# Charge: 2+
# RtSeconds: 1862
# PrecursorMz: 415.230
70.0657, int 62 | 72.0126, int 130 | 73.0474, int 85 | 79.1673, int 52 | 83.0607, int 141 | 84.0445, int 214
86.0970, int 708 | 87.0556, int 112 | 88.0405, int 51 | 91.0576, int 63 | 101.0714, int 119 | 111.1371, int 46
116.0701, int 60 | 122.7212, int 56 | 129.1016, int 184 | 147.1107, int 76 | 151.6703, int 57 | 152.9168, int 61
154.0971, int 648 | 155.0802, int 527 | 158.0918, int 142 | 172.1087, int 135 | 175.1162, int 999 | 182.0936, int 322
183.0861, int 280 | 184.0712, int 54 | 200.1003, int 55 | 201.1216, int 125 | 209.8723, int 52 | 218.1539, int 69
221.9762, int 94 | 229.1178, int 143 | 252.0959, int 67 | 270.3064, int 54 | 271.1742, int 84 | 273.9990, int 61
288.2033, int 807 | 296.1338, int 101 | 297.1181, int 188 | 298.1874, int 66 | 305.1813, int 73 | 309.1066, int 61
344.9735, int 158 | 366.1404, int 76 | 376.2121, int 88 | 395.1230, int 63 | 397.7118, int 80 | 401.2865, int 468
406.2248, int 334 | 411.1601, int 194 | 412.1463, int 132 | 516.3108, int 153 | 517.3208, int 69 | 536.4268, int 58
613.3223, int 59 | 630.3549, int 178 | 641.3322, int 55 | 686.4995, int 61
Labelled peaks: 175.12 y1, 288.20 y2, 401.29 y3, 516.31 y4, 630.35 y5, 200.10 b2, 158.09 y1-17, 271.17 y2-17, 613.32 y5-17, 182.09 b2-18, 296.13 b3-18, 297.12 b3-17, 411.16 b4-18, 412.15 b4-17, 101.07 a1, 172.11 a2, 406.22 parent-18(2+), 201.12 int DI-28, 229.12 int DI, 84.04 Q-17 immonium, 86.10 L/I immonium, 87.06 N immonium
ID: QANDIIR
Confidence: very strong
PTMs: none | Calculated mass: 828.4454 Da | Bond coverage: 5 of 6 | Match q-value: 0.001 | Species: Streptococcus pneumoniae | Residues whose order the peaks leave open: Q1-A2

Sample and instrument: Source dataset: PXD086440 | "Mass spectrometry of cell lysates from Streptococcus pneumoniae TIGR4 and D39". Species listed for the study: Streptococcus pneumoniae TIGR4 and Streptococcus pneumoniae D39. Sample conditions: strain: D39; genotype: wild type; material: cell lysate; extract: size-exclusion fractions 4-5, >10 kDa, SDS-PAGE band. The proteins underwent trypsin digestion. Spectrometer: Q Exactive HF.